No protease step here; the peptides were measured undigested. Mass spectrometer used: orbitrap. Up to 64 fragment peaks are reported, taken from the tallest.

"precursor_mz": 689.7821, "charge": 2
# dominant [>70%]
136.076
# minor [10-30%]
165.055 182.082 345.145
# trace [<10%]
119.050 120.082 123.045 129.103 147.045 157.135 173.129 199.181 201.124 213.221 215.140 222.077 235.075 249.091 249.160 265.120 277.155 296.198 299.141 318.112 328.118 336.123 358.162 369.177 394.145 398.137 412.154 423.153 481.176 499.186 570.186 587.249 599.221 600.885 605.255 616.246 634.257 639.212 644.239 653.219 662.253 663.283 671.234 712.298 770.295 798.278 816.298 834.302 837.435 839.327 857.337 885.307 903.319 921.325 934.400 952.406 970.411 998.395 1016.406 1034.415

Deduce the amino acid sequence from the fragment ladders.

Neutral mass 1377.550 Da (precursor m/z 689.7821, 2+).

b fragments, read from the N-terminus, starting with one proton (1.007):
b2 265.120: +264.113 = a gap consistent with T + Y
b3 412.154: +147.034 = M(+15.99)
b4 499.186: +87.032 = S
b5 662.253: +163.067 = Y
b7 834.302: +172.049 = a gap consistent with D + G
b8 921.325: +87.023 = S
b9 1034.415: +113.090 = L/I
MH+ minus water minus the last b ion: 326.13 = a mass that would fit Y + Y

Together the steps give {264.113}M(ox)SY{172.049}SL{326.13}, with each open stretch written as its mass. I and L are not distinguished.

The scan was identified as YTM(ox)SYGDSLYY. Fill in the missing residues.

264.113 = YT (calculated 264.111)
172.049 = GD (calculated 172.048)
326.13 = YY (calculated 326.127)
Peptide mass: 1377.543 Da (calculated).

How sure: 0.99
Peak identities: y1 +Y at 182.08; y2 +Y at 345.15; b2 +YT at 265.12; b3 +M(ox) at 412.15; b4 +S at 499.19; b5 +Y at 662.25; b7 +GD at 834.30; b8 +S at 921.33; b9 +L at 1034.42; b3-H2O at 394.15; b4-H2O at 481.18; b5-H2O at 644.24; b7-CH4SO at 770.30; b7-H2O at 816.30; b8-CH4SO at 857.34; b8-H2O at 903.32; b9-CH4SO at 970.41; b9-H2O at 1016.41; a5 at 634.26; internal SL-CO at 173.13; internal SL at 201.12; internal M(ox)S at 235.08; internal TM(ox) at 249.09; internal LY-CO at 249.16; internal LY at 277.16; internal TM(ox)S-H2O at 318.11; internal TM(ox)S at 336.12; internal M(ox)SY at 398.14; internal SYGD at 423.15; immonium Y at 136.08